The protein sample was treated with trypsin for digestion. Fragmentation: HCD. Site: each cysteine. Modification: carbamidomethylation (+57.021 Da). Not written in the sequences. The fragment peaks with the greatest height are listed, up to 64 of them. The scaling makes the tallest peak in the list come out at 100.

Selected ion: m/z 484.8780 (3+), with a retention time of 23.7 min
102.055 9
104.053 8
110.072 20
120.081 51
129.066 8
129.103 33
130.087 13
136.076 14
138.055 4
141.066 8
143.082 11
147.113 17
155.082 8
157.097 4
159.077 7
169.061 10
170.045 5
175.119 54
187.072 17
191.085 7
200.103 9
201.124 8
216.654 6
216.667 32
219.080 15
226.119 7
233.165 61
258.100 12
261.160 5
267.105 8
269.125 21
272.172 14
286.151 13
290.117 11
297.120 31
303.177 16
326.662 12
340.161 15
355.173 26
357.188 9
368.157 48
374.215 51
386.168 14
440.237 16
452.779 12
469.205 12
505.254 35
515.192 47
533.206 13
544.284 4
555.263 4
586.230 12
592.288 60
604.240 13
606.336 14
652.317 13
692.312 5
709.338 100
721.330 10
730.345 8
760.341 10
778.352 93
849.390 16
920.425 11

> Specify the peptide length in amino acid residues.
Peptide length = 15 residues.

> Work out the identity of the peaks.
175.119 y(1) +R; 303.177 y(2) +Q; 374.215 y(3) +A; 505.254 y(4) +M; 592.288 y(5) +S; 721.330 y(6) +E; 778.352 y(7) +G; 849.390 y(8) +A; 920.425 y(9) +A; 187.072 b(2) +EG; 386.168 b(5) +GAA; 533.206 b(6) +M(ox); 604.240 b(7) +A; 286.151 y(2)-NH3; 357.188 y(3)-NH3; 760.341 y(7)-H2O; 169.061 b(2)-H2O; 297.120 b(4)-H2O; 368.157 b(5)-H2O; 469.205 b(6)-CH4SO; 515.192 b(6)-H2O; 586.230 b(7)-H2O; 102.055 a(1); 159.077 a(2); 129.066 internal-GA; 143.082 internal-AA; 191.085 internal-AM(ox)-CO; 200.103 internal-AQ; 219.080 internal-AM(ox); 290.117 internal-AAM(ox); 104.053 immonium M

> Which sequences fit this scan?
EGGAAM(ox)AAGESMAQR
Match probability: 99%

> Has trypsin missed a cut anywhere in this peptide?
None present.

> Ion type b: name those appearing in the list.
b2, b5, b6 and b7.

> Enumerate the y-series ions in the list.
y1, y2, y3, y4, y5, y6, y7, y8 and y9.